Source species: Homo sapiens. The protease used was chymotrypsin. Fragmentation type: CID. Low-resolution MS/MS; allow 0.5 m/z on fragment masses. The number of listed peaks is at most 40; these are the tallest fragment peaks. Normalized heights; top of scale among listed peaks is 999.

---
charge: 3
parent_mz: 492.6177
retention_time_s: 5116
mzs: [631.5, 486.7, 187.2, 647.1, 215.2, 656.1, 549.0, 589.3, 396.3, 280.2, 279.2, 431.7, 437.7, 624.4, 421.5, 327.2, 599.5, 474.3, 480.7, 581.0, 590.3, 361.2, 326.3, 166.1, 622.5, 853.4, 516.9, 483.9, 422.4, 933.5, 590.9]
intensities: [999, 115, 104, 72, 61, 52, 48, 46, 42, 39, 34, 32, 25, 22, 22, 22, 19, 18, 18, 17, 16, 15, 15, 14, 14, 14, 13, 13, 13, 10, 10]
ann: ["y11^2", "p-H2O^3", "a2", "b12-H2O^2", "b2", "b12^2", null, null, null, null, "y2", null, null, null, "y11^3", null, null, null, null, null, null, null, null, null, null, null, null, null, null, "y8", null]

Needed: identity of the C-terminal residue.
F, phenylalanine.

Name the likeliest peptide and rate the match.
TITQVPIHGHLLF (firm, 99%)

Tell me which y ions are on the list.
y2, y8 and y11.

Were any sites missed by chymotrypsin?
2, namely after L11 and L12.